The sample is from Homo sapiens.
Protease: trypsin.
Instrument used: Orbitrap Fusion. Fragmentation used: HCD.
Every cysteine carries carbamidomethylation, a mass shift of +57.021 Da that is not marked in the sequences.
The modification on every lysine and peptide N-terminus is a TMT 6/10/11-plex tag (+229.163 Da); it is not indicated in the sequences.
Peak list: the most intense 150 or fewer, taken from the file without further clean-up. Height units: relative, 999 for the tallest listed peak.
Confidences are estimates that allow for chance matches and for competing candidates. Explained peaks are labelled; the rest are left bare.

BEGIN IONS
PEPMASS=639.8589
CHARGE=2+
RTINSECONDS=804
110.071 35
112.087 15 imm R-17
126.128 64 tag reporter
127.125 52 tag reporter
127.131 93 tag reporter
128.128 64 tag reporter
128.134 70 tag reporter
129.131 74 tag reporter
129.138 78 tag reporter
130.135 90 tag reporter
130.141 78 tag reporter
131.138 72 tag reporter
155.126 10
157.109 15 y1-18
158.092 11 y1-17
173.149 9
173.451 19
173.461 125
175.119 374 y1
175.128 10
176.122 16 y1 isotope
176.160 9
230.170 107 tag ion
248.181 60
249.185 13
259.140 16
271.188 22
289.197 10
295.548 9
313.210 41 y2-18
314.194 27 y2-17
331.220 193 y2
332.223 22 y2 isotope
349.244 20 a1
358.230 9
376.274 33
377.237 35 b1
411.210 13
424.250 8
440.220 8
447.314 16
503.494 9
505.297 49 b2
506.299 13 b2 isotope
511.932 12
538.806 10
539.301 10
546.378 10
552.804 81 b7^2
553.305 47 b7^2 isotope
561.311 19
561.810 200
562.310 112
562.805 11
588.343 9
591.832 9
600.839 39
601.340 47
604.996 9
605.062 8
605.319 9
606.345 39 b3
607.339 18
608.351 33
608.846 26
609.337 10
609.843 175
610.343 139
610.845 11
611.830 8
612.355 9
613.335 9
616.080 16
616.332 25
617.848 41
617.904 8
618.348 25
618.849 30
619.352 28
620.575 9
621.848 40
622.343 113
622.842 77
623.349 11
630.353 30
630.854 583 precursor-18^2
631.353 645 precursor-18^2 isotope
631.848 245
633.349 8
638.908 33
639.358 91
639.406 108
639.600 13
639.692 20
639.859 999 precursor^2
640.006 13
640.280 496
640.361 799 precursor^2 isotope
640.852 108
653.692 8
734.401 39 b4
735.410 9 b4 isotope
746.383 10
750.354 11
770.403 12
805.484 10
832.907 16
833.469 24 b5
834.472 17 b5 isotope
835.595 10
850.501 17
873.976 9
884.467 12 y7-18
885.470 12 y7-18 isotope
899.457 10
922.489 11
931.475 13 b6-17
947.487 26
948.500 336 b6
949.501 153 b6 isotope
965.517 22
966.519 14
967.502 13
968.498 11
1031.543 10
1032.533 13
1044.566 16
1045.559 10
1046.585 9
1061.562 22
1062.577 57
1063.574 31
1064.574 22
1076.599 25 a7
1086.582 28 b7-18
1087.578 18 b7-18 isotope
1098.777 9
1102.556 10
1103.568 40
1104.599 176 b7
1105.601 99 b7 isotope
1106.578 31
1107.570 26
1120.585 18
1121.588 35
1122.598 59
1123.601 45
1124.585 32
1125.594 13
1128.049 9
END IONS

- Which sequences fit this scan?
  FQTQVDRR 0.98

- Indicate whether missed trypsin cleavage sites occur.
  No cut occurred after R7, so the count is 1.